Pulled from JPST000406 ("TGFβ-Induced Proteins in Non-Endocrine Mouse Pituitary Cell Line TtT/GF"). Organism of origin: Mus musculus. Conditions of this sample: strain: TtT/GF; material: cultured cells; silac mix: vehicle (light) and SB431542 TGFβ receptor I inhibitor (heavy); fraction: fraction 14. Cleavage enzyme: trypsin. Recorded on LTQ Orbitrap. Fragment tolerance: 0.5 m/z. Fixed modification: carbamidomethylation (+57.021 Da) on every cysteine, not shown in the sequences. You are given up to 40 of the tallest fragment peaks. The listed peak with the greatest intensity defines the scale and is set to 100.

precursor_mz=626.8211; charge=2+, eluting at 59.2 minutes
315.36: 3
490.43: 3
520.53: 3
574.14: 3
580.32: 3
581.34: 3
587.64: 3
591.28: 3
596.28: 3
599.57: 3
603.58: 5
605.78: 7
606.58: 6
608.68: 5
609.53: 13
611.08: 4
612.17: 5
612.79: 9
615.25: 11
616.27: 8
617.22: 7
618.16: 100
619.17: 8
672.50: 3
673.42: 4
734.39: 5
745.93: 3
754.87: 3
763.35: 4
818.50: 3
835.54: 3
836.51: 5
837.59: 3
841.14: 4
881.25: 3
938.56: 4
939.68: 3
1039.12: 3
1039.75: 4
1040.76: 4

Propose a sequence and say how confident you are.
1. VNTGFLMSSYK(+6) 98%

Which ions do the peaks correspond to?
315.36	b3+
490.43	y4+
615.25	b6-NH3+
618.16	precursor-H2O++
734.39	y6+
763.35	b7+
938.56	y8+
939.68	y8+ iso1

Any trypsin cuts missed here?
No missed sites.

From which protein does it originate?
Arpin (Arpin, Q9D0A3), residues 91 to 101.

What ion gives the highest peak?
The peak at m/z 618.16 is precursor-H2O++: the whole peptide after loss of water.

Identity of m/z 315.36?
The ion observed at m/z 315.36 is b3+. It represents the first 3 residues (VNT), charge 1+.